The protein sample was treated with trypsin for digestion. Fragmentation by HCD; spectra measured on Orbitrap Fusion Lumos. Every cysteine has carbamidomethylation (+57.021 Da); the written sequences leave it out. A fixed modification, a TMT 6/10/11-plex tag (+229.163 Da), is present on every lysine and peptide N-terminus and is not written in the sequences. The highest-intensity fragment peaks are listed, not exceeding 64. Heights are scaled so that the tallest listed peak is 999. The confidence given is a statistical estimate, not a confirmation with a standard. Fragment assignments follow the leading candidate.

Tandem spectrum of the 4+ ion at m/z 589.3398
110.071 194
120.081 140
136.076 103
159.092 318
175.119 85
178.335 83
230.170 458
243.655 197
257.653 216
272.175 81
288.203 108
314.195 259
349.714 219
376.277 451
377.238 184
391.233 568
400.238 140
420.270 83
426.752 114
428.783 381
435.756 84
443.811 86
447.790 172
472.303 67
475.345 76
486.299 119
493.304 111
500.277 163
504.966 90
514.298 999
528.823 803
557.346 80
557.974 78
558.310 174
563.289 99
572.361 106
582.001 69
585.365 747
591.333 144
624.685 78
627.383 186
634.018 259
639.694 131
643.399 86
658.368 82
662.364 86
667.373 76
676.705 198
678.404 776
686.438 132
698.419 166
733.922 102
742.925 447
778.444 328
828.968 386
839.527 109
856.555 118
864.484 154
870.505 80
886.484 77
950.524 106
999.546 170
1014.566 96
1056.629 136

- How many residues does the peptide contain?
  It contains 16 residues.

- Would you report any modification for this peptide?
  No, there is none to report.

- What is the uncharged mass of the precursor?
  Taking the proton mass 1.00728 off the m/z and then multiplying by 4 gives 2353.330 Da.

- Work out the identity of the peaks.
  y(1): 376.277
y(5): 856.555
y(5)++: 428.783
y(6)++: 493.304
y(7): 1056.629
y(7)++: 528.823
y(8)++: 585.365
y(9)++: 678.404
y(10)++: 742.925
y(11)++: 778.444
y(12)++: 828.968
y(13)++: 864.484
b(1): 377.238
b(2): 514.298
b(2)++: 257.653
b(3): 627.383
b(3)++: 314.195
b(4): 698.419
b(4)++: 349.714
b(5)++: 400.238
b(6): 870.505
b(6)++: 435.756
b(7): 999.546
b(7)++: 500.277
y(5)-NH3: 839.527
y(5)-NH3++: 420.270
y(10)-H2O++: 733.922
b(5)-H2O++: 391.233
b(6)-H2O++: 426.752
a(2): 486.299
immonium H: 110.071
immonium F: 120.081
immonium W: 159.092
tag ion: 230.170

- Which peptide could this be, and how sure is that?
  FHLATAEWIAEPVRQK
Posterior probability: 99%

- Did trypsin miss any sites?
  1: after R14.

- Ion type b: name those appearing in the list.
  b1, b2, b3, b4, b5, b6 and b7.

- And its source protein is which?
  Large ribosomal subunit protein mL62 (MRPL58, Q14197), residues 103 to 118.